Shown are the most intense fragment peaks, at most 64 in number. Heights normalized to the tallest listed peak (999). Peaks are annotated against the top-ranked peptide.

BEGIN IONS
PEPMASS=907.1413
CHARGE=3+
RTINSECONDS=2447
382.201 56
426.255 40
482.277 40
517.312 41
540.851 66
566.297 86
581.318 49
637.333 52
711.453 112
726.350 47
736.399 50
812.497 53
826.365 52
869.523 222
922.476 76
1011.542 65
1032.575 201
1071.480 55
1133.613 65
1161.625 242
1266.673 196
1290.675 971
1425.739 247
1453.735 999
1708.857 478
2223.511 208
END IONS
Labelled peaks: y10 at 1011.542 | y13 +PAS at 1266.673 | b6 at 711.453 | b7 +T at 812.497 | b8 +G at 869.523 | b10 +YE at 1161.625 | b10^2 at 581.318 | b11 +E at 1290.675 | b12 +Y at 1453.735 | b15 +PAS at 1708.857 | b8-H2O^2 at 426.255 | a12 at 1425.739 | PASPNV internal at 566.297
Best hit: [Carbamidomethyl]-IRITGITGYEEYPASPNVAVGEVNL, probability 0.40
Precursor neutral mass: 2718.402 Da

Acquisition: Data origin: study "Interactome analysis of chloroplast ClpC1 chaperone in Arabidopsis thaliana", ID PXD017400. The sample originates from Arabidopsis thaliana. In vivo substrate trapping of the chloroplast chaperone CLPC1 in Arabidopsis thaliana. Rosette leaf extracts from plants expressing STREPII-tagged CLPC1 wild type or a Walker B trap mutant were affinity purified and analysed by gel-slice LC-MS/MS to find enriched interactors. Conditions of this sample: material: rosette leaf, StrepTactin affinity eluate. The proteins were cleaved with trypsin. Instrument | Q Exactive.